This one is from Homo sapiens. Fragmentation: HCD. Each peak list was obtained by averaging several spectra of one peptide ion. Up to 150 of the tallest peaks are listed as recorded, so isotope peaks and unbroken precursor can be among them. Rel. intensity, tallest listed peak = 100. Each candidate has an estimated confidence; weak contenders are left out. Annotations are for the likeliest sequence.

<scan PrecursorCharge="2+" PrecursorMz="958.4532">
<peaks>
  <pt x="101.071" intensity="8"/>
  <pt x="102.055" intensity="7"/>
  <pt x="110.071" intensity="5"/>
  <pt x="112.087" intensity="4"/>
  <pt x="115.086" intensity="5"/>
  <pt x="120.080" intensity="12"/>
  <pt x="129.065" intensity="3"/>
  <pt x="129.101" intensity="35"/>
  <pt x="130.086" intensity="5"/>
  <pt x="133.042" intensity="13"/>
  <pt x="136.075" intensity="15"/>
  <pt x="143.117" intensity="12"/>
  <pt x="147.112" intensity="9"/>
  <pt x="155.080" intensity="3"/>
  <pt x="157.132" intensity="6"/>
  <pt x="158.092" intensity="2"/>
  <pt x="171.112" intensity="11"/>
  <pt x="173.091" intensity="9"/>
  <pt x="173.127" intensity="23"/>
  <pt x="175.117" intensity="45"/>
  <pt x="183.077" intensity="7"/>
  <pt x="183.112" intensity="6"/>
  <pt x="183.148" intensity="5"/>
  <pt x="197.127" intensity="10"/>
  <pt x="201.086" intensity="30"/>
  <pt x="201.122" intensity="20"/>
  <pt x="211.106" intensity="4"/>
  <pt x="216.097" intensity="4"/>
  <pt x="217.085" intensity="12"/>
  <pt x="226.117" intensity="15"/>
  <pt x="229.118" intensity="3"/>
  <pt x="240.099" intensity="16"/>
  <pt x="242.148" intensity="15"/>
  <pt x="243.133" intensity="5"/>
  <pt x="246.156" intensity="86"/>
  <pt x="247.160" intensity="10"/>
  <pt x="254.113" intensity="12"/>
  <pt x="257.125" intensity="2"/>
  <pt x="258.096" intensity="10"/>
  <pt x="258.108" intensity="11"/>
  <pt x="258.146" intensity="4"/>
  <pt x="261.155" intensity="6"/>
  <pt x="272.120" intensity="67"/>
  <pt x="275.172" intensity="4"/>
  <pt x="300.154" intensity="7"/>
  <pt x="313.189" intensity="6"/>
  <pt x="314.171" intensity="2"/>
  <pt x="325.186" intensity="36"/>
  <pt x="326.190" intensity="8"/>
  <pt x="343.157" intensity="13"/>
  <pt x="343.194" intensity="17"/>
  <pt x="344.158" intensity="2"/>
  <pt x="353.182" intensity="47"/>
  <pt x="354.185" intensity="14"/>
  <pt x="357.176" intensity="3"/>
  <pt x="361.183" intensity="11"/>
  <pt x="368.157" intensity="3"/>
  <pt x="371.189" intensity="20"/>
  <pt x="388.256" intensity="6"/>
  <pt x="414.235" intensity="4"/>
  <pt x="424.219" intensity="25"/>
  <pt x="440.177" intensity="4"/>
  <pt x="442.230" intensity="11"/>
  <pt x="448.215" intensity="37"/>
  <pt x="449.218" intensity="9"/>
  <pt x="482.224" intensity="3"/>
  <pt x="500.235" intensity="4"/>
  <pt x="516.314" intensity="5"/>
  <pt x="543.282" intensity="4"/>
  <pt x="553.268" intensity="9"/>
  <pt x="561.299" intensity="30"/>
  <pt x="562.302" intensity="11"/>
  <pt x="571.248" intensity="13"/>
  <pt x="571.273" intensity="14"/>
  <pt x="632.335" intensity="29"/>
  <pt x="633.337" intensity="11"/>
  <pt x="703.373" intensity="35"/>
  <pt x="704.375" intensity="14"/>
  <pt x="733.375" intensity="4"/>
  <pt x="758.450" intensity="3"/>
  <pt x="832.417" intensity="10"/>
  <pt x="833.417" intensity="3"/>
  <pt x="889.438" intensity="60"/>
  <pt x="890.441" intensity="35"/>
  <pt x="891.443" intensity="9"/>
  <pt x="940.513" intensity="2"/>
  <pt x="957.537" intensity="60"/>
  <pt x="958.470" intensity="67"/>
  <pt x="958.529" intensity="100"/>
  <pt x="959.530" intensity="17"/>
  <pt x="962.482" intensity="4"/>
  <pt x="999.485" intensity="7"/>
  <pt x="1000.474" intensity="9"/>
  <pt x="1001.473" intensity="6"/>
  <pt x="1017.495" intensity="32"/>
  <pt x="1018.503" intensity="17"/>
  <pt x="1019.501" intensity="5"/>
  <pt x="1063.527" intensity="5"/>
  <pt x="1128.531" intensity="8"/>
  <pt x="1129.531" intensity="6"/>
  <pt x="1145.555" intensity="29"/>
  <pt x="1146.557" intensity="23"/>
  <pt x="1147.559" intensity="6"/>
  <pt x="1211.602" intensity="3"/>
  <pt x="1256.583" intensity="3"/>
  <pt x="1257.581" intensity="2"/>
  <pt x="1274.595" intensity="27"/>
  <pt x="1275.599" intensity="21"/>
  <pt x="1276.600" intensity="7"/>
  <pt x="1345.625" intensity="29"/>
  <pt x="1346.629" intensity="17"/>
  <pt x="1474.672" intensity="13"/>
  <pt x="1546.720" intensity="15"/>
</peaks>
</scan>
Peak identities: 175.117: y1 | 246.156: y2 | 361.183: y3 | 448.215: y4 | 561.299: y5 | 632.335: y6 | 703.373: y7 | 832.417: y8 | 889.438: y9 | 1017.495: y10 | 1145.555: y11 | 1274.595: y12 | 1345.625: y13 | 1474.672: y14 | 201.086: b2 | 371.189: b4 | 442.230: b5 | 571.273: b6 | 158.092: y1-NH3 | 999.485: y10-H2O | 1000.474: y10-NH3 | 1128.531: y11-NH3 | 1256.583: y12-H2O | 183.077: b2-H2O | 254.113: b3-H2O | 353.182: b4-H2O | 424.219: b5-H2O | 102.055: a1 | 173.091: a2 | 343.194: a4 | 414.235: a5 | 543.282: a6 | 143.117: internal AV-CO | 171.112: internal AV | 173.127: internal LS-CO | 183.112: internal LS-H2O | 201.122: internal LS | 240.099: internal EQ-H2O | 242.148: internal AAV | 257.125: internal QQ | 258.108: internal EQ | 272.120: internal AEA | 300.154: internal VAE | 313.189: internal AAVA | 101.071: immonium Q | 112.087: immonium R-NH3 | 247.160: y2 iso1 | 354.185: b4-H2O iso1 | 449.218: y4 iso1 | 562.302: y5 iso1 | 633.337: y6 iso1 | 704.375: y7 iso1 | 833.417: y8 iso1 | 890.441: y9 iso1 | 891.443: y9 iso2 | 1001.473: y10-NH3 iso1 | 1018.503: y10 iso1 | 1019.501: y10 iso2 | 1129.531: y11-NH3 iso1 | 1146.557: y11 iso1 | 1147.559: y11 iso2 | 1257.581: y12-H2O iso1 | 1275.599: y12 iso1 | 1276.600: y12 iso2 | 1346.629: y13 iso1
Putative peptide: EAAVAEAEQQGEAALSDAR, probability 0.99
Mods: none; Theoretical neutral mass: 1914.8919 Da; Intensity explained: 66%; Source protein: Keratin, type II cuticular Hb5 (KRT85, P78386); Position in protein: 364-382; Stretches of unproven order: E1-A2, A3-V4